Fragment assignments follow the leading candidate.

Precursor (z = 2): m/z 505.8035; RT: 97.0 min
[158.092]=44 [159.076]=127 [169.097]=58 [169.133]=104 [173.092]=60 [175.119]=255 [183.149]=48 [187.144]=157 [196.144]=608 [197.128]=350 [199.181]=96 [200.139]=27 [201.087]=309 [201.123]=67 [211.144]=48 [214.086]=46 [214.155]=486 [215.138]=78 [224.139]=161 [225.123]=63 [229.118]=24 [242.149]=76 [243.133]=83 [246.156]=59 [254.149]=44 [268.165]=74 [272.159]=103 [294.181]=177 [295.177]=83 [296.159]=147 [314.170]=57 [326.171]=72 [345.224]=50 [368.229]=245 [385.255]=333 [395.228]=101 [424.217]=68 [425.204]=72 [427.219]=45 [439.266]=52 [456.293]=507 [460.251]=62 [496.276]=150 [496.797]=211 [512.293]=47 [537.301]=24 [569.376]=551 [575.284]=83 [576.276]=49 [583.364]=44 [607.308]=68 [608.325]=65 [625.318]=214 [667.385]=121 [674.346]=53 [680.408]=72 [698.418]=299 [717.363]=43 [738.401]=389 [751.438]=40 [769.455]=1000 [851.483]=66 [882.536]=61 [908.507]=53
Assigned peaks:
175.119 → y1
385.255 → y3
456.293 → y4
569.376 → y5
698.418 → y6
769.455 → y7
882.536 → y8
242.149 → b2
158.092 → y1-NH3
368.229 → y3-NH3
439.266 → y4-NH3
680.408 → y6-H2O
751.438 → y7-H2O
224.139 → b2-H2O
225.123 → b2-NH3
295.177 → b3-H2O
296.159 → b3-NH3
424.217 → b4-H2O
425.204 → b4-NH3
537.301 → b5-H2O
214.155 → a2
496.797 → parent-H2O++
169.097 → int(AP)
173.092 → int(AE-CO)
183.149 → int(PL-CO)
201.087 → int(AE)
211.144 → int(PL)
215.138 → int(EL-CO)
243.133 → int(EL)
314.170 → int(IAE)
Shortlist: {"QIAELAPLR": "99%"}
Mods: none
Mass error: +0.4 ppm
Share of listed intensity explained: 59%
Bonds covered: 7 of 8
From protein: Fimbrial assembly protein PilQ (pilQ, P34750)
Protein positions: 370-378
Taxon: Pseudomonas aeruginosa
Precursor neutral mass: 1009.592 Da
Likely co-fragmented peptide: TGIIETTFK, 2+, precursor 505.28. Ions: b2 159.076, b3 272.159, y2 294.181, y3 395.228, y4 496.276, y5 625.318, y6 738.401, y7 851.483, y8 908.507

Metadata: The sample is from Pseudomonas aeruginosa PAO1. Enzymatic digestion was performed using trypsin. Run on Q Exactive.